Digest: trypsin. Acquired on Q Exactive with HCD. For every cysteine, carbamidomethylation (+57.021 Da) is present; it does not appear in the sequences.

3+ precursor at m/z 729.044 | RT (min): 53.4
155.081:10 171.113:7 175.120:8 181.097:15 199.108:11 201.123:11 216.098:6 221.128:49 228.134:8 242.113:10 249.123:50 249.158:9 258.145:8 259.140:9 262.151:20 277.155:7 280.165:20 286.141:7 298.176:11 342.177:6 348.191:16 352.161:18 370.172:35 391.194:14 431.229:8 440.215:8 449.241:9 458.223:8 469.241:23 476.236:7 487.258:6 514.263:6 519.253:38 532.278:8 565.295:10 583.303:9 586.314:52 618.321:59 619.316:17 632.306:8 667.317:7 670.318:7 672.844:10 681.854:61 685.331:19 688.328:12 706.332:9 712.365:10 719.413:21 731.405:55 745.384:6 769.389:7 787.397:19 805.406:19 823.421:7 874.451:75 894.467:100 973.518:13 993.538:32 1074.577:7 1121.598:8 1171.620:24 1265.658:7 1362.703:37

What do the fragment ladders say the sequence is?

Precursor neutral mass is 2184.110 Da (m/z 729.044, charge state 3+).

Here is the y series, read from the C-terminus and starting from water plus a proton (19.018):
y1 175.120: +156.102 = R
y2 262.151: +87.031 = S
y3 391.194: +129.043 = E
y4 519.253: +128.059 = Q
y5 618.321: +99.068 = V
y6 731.405: +113.084 = L/I
y7 894.467: +163.062 = Y
y8 993.538: +99.071 = V
y9 1121.598: +128.060 = Q
y11 1265.658: +144.060 = a gap that may be G + S (this step gives no order)
y12 1362.703: +97.045 = P
The whole peptide (MH+) lies 822.41 above the last y ion, matching an open gap

b-ion ladder, read starting at the N-terminus, from a single proton (1.007):
b2 249.123: +248.116 = a gap that may be F + T (this step gives no order)
b3 348.191: +99.068 = V
b4 449.241: +101.050 = T
b 823.421: +374.180 = an open gap

Reading, N- to C-terminus: (248.116 Da)VT(374.180 Da)P(144.060 Da)QVYLVQESR (unresolved stretches are given as masses). L is written for L/I.

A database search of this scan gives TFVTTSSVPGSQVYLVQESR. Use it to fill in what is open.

248.116 Da is TF, whose residues add up to 248.116.
374.180 Da is TSSV, whose residues add up to 374.180.
144.060 Da is GS, whose residues add up to 144.053.
The whole peptide comes to 2184.106 Da, against 2184.110 measured.

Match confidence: confident
Ions assigned:
- 175.120: y1
- 262.151: y2
- 391.194: y3
- 519.253: y4
- 618.321: y5
- 731.405: y6
- 894.467: y7
- 993.538: y8
- 1121.598: y9
- 1265.658: y11
- 1362.703: y12
- 681.854: y12++
- 249.123: b2
- 348.191: b3
- 449.241: b4
- 823.421: b8
- 672.844: y12-H2O++
- 431.229: b4-H2O
- 532.278: b5-H2O
- 805.406: b8-H2O
- 221.128: a2
- 155.081: PG internal
- 201.123: VT internal
- 216.098: SQ internal
- 228.134: QV internal
- 242.113: PGS internal
- 249.158: YL-CO internal
- 277.155: YL internal
- 370.172: PGSQ internal
- 469.241: PGSQV internal
- 632.306: PGSQVY internal